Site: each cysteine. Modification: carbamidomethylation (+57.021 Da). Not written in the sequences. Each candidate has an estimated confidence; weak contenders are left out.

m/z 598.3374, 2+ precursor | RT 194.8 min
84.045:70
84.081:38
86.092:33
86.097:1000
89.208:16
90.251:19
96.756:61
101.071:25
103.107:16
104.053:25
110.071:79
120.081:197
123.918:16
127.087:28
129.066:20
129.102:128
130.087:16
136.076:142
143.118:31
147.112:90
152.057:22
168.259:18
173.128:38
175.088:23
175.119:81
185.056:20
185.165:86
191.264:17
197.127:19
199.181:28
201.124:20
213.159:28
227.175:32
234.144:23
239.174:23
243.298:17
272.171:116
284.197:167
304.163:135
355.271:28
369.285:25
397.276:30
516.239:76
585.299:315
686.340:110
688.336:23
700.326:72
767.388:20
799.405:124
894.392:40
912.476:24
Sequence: LGILVDPSEPR
Reliability: confident, 99%
Mass error: -0.5 ppm
Explained intensity: 55%
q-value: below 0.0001
Precursor neutral mass: 1194.660 Da
Labelled peaks: y1 175.119; y2 272.171; y5 585.299; y6 700.326; y8 912.476; b3 284.197; b4 397.276; a2 143.118; a4 369.285; int LV-CO 185.165; int IL-CO 199.181; int LV 213.159; int IL 227.175; E-H2O immonium 84.045; L/I immonium 86.097

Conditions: The specimen is from Trichoplax sp. H2. Sample conditions: material: whole animals. Digested with trypsin. Setup: Q Exactive, HCD.